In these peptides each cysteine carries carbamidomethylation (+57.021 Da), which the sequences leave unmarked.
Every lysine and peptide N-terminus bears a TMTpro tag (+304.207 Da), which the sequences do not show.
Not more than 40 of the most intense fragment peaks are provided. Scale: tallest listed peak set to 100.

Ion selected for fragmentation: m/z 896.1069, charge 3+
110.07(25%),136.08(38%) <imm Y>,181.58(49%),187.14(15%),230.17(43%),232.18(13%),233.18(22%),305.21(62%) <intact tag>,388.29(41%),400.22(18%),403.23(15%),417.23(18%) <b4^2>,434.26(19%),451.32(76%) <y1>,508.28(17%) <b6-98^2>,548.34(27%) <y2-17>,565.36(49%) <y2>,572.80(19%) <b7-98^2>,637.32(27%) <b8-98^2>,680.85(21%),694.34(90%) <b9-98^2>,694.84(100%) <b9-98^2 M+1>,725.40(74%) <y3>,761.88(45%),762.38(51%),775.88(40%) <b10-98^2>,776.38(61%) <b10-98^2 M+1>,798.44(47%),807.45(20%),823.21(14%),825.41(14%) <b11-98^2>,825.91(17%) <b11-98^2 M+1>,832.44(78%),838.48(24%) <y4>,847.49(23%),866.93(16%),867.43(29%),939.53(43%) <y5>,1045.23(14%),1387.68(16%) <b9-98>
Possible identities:
1. RENEIS(ph)EENYVTICNK: high, 99%
PTMs: phosphorylation on S6
Theoretical neutral mass: 2685.2966 Da
Precursor mass error: +0.8 ppm
Share of listed intensity explained: 57%
Bonds covered: 6 of 15
Protein match: PUB domain-containing protein, putative (PF3D7_0813500, Q8IAX1)
Residues: 85-100
Observed mass: 2685.299 Da
Residues the ladder does not order: R1-E4, I5-V11

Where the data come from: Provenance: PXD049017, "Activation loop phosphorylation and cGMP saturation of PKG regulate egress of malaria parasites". The biological material was derived from Plasmodium falciparum 3D7. The study examines how stimulation loop phosphorylation (T695) and cGMP binding regulate the Plasmodium falciparum cGMP-dependent protein kinase PKG during egress. Schizonts from a PKG-GFP control line and rapamycin-treated T695A and T695E mutant lines were synchronised with compound 2, released for 15 minutes, and profiled by TMTpro 18-plex phosphoproteomics. All conditions are mixed in each run. Saponin-lysed schizonts, urea extraction, LysC/trypsin digestion, TMTpro 18-plex labelling, SMOAC (TiO2 and Fe-NTA) phosphopeptide enrichment, high-pH reversed-phase fractionation; nanoLC on 50 cm EASY-Spray column, Orbitrap DDA with HCD MS2 and SPS MS3. The sample: strain: 3D7; material: schizonts; treatment: compound 2 for 2 h then washout for 15 min; extract: phosphopeptides (SMOAC TiO2 and Fe-NTA), high pH reversed-phase fraction; tmt mix: PKG-GFP control, pkg T695A and pkg T695E lines (rapamycin treated), 3 biological x 2 technical replicates; fraction: 4. Digestion enzyme: trypsin. Setup: Orbitrap Eclipse, HCD.